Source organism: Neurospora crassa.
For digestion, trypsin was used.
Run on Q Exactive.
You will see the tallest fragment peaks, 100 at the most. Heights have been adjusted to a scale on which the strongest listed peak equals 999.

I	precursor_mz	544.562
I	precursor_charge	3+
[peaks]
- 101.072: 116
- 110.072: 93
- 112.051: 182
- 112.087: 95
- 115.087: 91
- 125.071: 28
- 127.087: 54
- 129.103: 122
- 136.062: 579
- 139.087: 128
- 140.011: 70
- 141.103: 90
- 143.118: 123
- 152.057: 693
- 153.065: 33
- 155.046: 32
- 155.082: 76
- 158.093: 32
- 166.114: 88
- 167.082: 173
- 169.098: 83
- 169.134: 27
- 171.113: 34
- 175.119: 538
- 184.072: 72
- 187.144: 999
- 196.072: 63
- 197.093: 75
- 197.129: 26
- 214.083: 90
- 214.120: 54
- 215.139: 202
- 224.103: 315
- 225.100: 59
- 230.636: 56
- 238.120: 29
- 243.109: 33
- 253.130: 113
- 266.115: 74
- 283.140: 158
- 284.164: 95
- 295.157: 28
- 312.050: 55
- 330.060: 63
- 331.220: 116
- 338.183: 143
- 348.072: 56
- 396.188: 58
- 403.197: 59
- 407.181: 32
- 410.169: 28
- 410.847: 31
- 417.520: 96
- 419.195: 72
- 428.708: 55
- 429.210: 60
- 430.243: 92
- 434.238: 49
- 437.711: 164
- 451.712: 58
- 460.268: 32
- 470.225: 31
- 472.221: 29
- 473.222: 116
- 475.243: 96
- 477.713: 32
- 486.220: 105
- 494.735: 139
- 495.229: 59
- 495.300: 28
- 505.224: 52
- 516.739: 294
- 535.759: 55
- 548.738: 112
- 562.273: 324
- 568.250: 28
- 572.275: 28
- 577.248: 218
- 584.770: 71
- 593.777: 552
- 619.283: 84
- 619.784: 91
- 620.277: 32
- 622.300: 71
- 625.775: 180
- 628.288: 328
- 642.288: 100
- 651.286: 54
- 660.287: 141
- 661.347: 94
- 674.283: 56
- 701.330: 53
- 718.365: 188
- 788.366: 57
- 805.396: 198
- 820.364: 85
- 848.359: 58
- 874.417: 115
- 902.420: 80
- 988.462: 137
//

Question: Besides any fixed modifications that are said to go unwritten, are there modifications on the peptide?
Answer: Modified: yes (phosphorylation on S3 and oxidation on M8).

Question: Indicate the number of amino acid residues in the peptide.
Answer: 14 residues.

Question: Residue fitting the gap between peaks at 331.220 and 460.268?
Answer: The spacing of 129.048 matches glutamate (E), whose residue mass is 129.043.

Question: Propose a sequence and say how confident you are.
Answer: TLS(+79.97)PGSGM(+15.99)SEEERR
Match probability: 99%

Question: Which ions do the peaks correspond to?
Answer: 112.09 [immonium R-17], 158.09 [y1-17], 166.11 [y2^2+], 175.12 [y1], 187.14 [a2], 197.13 [b2-18], 215.14 [b2], 230.64 [y3^2+], 284.16 [b3-98], 295.16 [y4^2+], 331.22 [y2], 403.20 [y6^2+], 417.52 [y11^3+], 460.27 [y3], 473.22 [y8-64^2+], 505.22 [y8^2+], 516.74 [y9-64^2+], 548.74 [y9^2+], 568.25 [y10-18^2+], 572.28 [y4-17], 577.25 [y10^2+], 593.78 [y11-64^2+], 625.78 [y11^2+], 660.29 [y12-98^2+]